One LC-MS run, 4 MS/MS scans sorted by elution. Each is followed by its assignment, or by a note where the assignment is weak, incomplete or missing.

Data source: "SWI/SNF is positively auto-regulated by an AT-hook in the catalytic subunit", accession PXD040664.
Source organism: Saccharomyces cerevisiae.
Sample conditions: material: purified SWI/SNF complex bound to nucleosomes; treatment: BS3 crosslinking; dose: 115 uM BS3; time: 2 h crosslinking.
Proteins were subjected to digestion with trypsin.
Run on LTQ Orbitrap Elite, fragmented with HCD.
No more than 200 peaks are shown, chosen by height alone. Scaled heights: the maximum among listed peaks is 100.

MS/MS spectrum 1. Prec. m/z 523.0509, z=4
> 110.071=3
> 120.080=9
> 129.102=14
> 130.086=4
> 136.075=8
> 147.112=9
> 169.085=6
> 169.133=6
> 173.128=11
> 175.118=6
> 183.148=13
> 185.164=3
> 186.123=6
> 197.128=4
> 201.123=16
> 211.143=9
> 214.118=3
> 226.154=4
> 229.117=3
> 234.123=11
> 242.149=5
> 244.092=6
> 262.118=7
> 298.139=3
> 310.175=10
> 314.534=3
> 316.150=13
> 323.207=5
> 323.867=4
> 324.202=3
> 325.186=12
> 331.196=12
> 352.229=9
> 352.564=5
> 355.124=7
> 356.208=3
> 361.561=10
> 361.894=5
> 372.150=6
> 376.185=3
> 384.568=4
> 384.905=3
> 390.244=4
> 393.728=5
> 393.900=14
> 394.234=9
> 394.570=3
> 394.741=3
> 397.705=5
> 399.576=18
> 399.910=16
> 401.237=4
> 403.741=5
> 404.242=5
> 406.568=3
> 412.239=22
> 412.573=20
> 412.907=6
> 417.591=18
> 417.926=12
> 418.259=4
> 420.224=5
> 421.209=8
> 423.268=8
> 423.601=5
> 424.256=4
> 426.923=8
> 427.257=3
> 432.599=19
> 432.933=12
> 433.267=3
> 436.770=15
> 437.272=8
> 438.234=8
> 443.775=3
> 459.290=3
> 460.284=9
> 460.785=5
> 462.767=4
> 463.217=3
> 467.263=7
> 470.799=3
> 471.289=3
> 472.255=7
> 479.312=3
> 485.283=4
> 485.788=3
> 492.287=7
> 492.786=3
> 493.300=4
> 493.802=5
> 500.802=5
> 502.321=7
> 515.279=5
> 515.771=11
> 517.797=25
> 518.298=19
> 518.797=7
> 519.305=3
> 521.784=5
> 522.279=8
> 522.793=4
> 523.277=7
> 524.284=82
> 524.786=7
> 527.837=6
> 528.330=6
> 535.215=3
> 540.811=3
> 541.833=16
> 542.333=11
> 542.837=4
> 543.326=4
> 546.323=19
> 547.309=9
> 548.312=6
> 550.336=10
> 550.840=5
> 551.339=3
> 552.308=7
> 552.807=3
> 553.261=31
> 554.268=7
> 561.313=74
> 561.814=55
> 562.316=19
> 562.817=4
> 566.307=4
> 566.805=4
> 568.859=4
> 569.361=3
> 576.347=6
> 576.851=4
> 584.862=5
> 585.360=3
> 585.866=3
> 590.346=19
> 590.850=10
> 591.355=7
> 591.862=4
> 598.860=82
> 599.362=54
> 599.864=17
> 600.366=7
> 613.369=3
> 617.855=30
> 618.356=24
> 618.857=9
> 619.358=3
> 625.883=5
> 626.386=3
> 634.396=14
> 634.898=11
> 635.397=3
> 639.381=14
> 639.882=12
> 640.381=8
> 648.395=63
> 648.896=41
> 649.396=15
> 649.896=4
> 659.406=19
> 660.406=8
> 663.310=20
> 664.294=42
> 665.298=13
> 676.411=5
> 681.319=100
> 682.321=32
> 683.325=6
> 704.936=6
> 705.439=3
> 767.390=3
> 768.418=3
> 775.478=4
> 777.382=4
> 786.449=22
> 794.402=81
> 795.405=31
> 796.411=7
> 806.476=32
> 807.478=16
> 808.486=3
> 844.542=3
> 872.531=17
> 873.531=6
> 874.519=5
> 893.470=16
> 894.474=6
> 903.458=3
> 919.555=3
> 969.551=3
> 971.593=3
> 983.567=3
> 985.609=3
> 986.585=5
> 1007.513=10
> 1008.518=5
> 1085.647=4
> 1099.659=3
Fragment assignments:
147.112 → y1 +K
310.175 → y2 +Y
438.234 → y3 +Q
553.261 → y4 +D
681.319 → y5 +Q
794.402 → y6 +L
397.705 → y6++
893.470 → y7 +V
1007.513 → y8 +N
323.207 → b3 +PPK
676.411 → b6 +PQK
872.531 → b8 +PV
436.770 → b8++
323.867 → b9+++ +P
541.833 → b10++ +L
361.561 → b10+++
598.860 → b11++ +N
399.576 → b11+++
648.395 → b12++ +V
432.599 → b12+++
704.936 → b13++ +L
129.102 → y1-H2O
130.086 → y1-NH3
420.224 → y3-H2O
421.209 → y3-NH3
663.310 → y5-H2O
664.294 → y5-NH3
777.382 → y6-NH3
590.346 → b11-NH3++
844.542 → a8
169.133 → internal PV-CO
183.148 → internal PL-CO
186.123 → internal NV-CO
197.128 → internal PV
211.143 → internal PL
214.118 → internal NV
226.154 → internal PK
242.149 → internal LQ
244.092 → internal QD
325.186 → internal PLN
372.150 → internal QDQ
424.256 → internal VPLN
535.215 → internal QDQY
550.336 → internal PQKPV
136.075 → Imm-Y
324.202 → b9+++ isotope
361.894 → b10+++ isotope
399.910 → b11+++ isotope
432.933 → b12+++ isotope
433.267 → b12+++ 2nd isotope
437.272 → b8++ isotope
542.333 → b10++ isotope
542.837 → b10++ 2nd isotope
551.339 → internal PQKPV isotope
554.268 → y4 isotope
590.850 → b11-NH3++ isotope
591.355 → b11-NH3++ 2nd isotope
599.362 → b11++ isotope
599.864 → b11++ 2nd isotope
600.366 → b11++ 3rd isotope
648.896 → b12++ isotope
649.396 → b12++ 2nd isotope
649.896 → b12++ 3rd isotope
665.298 → y5-NH3 isotope
682.321 → y5 isotope
683.325 → y5 2nd isotope
705.439 → b13++ isotope
795.405 → y6 isotope
796.411 → y6 2nd isotope
873.531 → b8 isotope
894.474 → y7 isotope
1008.518 → y8 isotope
Proposed sequence: PPKPQKPVPLNVLQDQYK
Assignment confidence: secure
Protein: Transcription regulatory protein SNF2 (SNF2, P22082)
Species: Saccharomyces cerevisiae

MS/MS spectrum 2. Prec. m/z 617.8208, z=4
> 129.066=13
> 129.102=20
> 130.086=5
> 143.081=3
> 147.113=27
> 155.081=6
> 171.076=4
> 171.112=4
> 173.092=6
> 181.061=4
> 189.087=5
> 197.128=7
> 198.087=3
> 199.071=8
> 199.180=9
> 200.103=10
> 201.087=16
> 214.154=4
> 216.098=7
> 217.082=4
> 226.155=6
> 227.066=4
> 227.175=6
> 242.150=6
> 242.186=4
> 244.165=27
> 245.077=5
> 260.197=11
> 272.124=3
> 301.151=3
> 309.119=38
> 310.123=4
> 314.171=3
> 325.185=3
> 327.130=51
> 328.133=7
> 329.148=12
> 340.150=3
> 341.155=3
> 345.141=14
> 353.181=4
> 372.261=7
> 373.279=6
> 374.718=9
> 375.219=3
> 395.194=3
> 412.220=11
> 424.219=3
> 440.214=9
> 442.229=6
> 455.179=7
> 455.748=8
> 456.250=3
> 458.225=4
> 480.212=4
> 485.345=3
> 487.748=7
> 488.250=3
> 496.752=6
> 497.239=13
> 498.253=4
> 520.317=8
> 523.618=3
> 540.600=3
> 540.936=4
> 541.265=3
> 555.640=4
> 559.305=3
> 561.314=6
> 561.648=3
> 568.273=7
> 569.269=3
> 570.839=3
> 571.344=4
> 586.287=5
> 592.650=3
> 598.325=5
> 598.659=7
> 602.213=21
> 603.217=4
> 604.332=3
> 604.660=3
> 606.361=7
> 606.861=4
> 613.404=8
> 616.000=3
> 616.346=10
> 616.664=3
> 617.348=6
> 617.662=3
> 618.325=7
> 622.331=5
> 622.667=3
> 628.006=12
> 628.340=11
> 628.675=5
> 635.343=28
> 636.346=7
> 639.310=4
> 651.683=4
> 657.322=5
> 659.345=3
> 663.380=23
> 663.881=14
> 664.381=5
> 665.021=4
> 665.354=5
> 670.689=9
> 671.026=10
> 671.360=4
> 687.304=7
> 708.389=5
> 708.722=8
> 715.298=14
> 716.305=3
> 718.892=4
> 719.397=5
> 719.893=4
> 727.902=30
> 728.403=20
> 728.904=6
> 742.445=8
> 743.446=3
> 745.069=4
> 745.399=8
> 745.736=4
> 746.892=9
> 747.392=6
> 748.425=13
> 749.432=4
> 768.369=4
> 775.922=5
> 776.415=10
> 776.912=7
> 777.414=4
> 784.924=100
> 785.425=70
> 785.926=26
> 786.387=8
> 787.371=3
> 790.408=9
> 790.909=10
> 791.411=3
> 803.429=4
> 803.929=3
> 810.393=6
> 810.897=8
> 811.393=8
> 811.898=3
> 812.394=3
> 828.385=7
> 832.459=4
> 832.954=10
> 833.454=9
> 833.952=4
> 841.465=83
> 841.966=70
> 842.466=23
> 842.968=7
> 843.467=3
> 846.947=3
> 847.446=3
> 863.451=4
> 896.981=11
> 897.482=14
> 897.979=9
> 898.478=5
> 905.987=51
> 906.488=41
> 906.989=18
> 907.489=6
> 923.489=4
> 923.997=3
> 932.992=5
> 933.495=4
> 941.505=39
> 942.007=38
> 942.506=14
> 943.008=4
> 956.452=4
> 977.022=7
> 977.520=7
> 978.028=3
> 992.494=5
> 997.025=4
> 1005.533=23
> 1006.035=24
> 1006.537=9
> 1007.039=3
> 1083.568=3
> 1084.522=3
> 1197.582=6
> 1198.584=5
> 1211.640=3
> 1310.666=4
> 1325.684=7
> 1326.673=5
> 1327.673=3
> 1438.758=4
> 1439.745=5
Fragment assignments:
147.113 → y1 +K
244.165 → y2 +P
372.261 → y3 +K
485.345 → y4 +I
613.404 → y5 +Q
742.445 → y6 +E
570.839 → y9++ +REL
606.361 → y10++ +A
663.380 → y11++ +N
727.902 → y12++ +E
784.924 → y13++ +N
523.618 → y13+++
841.465 → y14++ +L
561.314 → y14+++
905.987 → y15++ +E
604.332 → y15+++
941.505 → y16++ +A
628.006 → y16+++
977.022 → y17++ +A
651.683 → y17+++
1005.533 → y18++ +G
670.689 → y18+++
708.389 → y19+++ +I
217.082 → b2 +ES
345.141 → b3 +Q
458.225 → b4 +I
586.287 → b6 +GA
657.322 → b7 +A
129.102 → y1-H2O
130.086 → y1-NH3
226.155 → y2-H2O
718.892 → y12-H2O++
775.922 → y13-H2O++
776.415 → y13-NH3++
832.459 → y14-H2O++
832.954 → y14-NH3++
896.981 → y15-H2O++
897.482 → y15-NH3++
932.992 → y16-NH3++
997.025 → y18-NH3++
199.071 → b2-H2O
327.130 → b3-H2O
440.214 → b4-H2O
497.239 → b5-H2O
568.273 → b6-H2O
639.310 → b7-H2O
189.087 → a2
129.066 → internal GA
143.081 → internal AA
171.112 → internal IG
173.092 → internal AE-CO
198.087 → internal SQ-H2O
200.103 → internal GAA
201.087 → internal AE
214.154 → internal QI-CO
216.098 → internal SQ
242.150 → internal QI
242.186 → internal IK
272.124 → internal AAE
314.171 → internal AEL
329.148 → internal GAAE
328.133 → b3-H2O isotope
561.648 → y14+++ isotope
571.344 → y9++ isotope
606.861 → y10++ isotope
628.340 → y16+++ isotope
628.675 → y16+++ 2nd isotope
663.881 → y11++ isotope
664.381 → y11++ 2nd isotope
671.026 → y18+++ isotope
671.360 → y18+++ 2nd isotope
708.722 → y19+++ isotope
719.397 → y12-H2O++ isotope
719.893 → y12-H2O++ 2nd isotope
728.403 → y12++ isotope
728.904 → y12++ 2nd isotope
743.446 → y6 isotope
776.912 → y13-NH3++ isotope
777.414 → y13-NH3++ 2nd isotope
785.425 → y13++ isotope
785.926 → y13++ 2nd isotope
833.454 → y14-NH3++ isotope
833.952 → y14-NH3++ 2nd isotope
841.966 → y14++ isotope
842.466 → y14++ 2nd isotope
842.968 → y14++ 3rd isotope
897.979 → y15-NH3++ isotope
898.478 → y15-NH3++ 2nd isotope
906.488 → y15++ isotope
906.989 → y15++ 2nd isotope
907.489 → y15++ 3rd isotope
933.495 → y16-NH3++ isotope
942.007 → y16++ isotope
942.506 → y16++ 2nd isotope
943.008 → y16++ 3rd isotope
977.520 → y17++ isotope
978.028 → y17++ 2nd isotope
1006.035 → y18++ isotope
1006.537 → y18++ 2nd isotope
1007.039 → y18++ 3rd isotope
Proposed sequence: ESQIGAAELNENARELEQIKPK isolated at M+1
Assignment confidence: secure
Protein: Transcription regulatory protein SNF12 (SNF12, P53628)
Species: Saccharomyces cerevisiae

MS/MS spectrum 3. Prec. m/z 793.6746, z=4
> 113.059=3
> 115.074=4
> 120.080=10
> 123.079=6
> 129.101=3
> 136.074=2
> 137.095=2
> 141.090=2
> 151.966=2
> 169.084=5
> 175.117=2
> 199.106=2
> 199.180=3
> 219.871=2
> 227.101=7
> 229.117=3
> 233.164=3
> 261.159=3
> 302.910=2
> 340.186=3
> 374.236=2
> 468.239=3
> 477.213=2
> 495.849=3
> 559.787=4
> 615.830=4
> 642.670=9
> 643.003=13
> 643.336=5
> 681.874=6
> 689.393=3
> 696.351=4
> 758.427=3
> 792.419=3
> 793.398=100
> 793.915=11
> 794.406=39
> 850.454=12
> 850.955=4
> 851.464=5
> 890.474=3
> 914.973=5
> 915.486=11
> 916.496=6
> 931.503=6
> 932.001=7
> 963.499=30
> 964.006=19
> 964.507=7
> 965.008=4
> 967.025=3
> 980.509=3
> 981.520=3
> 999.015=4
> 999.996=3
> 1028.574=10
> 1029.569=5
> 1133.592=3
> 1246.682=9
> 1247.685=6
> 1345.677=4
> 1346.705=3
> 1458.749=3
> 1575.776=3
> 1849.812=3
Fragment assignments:
980.509 → y9
615.830 → y11++ +LH
1345.677 → y12 +N(deam)
1458.749 → y13 +I
850.454 → y16++ +LGA
914.973 → y17++ +E
963.499 → y18++ +P
642.670 → y18+++
999.015 → y19++ +A
229.117 → b2 +ID
915.486 → b8
1028.574 → b9 +L
1246.682 → b11 +FA
129.101 → y1-H2O
931.503 → y18-CH4SO++
967.025 → y19-CH4SO++
199.106 → internal PE-CO
227.101 → internal PE
233.164 → internal IF-CO
261.159 → internal IF
340.186 → internal PEL
120.080 → Imm-F
643.003 → y18+++ isotope
643.336 → y18+++ 2nd isotope
850.955 → y16++ isotope
851.464 → y16++ 2nd isotope
916.496 → b8 isotope
932.001 → y18-CH4SO++ isotope
964.006 → y18++ isotope
964.507 → y18++ 2nd isotope
965.008 → y18++ 3rd isotope
981.520 → y9 isotope
1029.569 → b9 isotope
1247.685 → b11 isotope
Proposed sequence: IDSNKPIFLFAPELGAIN(deam)LHALSM(ox)SLQSK
Assignment confidence: probable
Protein: SWI/SNF chromatin-remodeling complex subunit SWI1 (SWI1, P09547)
Species: Saccharomyces cerevisiae

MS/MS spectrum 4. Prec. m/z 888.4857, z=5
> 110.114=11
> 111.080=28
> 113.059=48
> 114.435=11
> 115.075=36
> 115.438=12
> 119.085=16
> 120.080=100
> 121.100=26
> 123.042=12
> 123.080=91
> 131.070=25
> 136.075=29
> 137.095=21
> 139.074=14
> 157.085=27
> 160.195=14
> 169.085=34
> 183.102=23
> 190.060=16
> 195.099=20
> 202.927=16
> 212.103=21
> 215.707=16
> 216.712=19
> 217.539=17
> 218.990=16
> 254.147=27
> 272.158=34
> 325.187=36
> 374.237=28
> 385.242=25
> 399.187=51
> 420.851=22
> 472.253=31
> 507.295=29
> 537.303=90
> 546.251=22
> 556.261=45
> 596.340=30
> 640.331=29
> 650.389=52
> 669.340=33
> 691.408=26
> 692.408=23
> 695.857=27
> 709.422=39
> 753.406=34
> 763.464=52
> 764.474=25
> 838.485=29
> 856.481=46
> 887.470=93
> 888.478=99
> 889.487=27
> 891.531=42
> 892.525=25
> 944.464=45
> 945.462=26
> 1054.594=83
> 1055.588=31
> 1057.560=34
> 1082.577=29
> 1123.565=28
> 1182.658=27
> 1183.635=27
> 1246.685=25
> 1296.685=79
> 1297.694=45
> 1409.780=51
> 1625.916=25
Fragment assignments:
374.237 → y3 +NLK
537.303 → y4 +Y
650.389 → y5 +L
763.464 → y6 +L
891.531 → y7 +Q
1182.658 → y9 +QY
1296.685 → y10 +N
1409.780 → y11 +I
272.158 → b3 +IAS
385.242 → b4 +I
596.340 → b6 +PN
709.422 → b7 +L
856.481 → b8 +F
1054.594 → b10 +PT
640.331 → y10-NH3++
753.406 → y12-NH3++
254.147 → b3-H2O
691.408 → b7-H2O
838.485 → b8-H2O
212.103 → internal PN
325.187 → internal IPN
399.187 → internal PSVD
472.253 → internal PNLF
556.261 → internal PTDLE
669.340 → internal PTDLEI
120.080 → Imm-F
136.075 → Imm-Y
692.408 → b7-H2O isotope
764.474 → y6 isotope
1297.694 → y10 isotope
Proposed sequence: IASIPNLFPTDLEIFQLFTNPSVDIQIINQYQLLYNLK isolated at M+2
Assignment confidence: favoured
Other possibilities: IASIPNLFPTDLEIFQLFTN(deam)PSVDIQIINQYQLLYNLK isolated at M+1 - outside chance
The extra dalton could be deamidation or an isotope peak.
Protein: SWI/SNF chromatin-remodeling complex subunit SWI1 (SWI1, P09547)
Species: Saccharomyces cerevisiae